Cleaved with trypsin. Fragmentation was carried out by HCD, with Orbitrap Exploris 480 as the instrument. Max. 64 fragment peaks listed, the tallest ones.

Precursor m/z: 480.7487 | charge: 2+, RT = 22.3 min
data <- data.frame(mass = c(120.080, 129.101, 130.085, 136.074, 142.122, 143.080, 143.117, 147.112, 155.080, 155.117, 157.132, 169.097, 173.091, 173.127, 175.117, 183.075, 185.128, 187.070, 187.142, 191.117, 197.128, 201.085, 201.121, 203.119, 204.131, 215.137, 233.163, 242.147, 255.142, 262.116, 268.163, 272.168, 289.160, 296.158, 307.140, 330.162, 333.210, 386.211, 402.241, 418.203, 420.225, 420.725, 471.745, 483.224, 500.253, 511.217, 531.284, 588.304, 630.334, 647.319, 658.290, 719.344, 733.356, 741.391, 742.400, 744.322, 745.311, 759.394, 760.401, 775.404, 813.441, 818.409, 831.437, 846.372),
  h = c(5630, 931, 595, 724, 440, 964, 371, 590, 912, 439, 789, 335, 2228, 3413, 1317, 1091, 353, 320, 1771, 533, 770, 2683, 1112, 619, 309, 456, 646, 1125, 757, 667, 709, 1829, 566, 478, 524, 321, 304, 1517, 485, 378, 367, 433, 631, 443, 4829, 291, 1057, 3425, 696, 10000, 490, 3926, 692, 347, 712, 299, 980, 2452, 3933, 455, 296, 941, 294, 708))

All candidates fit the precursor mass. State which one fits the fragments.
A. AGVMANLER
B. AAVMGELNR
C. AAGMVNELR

It is B, AAVMGELNR.

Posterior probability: 99%
Peak labels: y(1) at 175.12, y(2) at 289.16, y(3) at 402.24, y(4) at 531.28, y(5) at 588.30, y(6) at 719.34, y(7) at 818.41, b(2) at 143.08, b(3) at 242.15, p-H2O 2+ at 471.75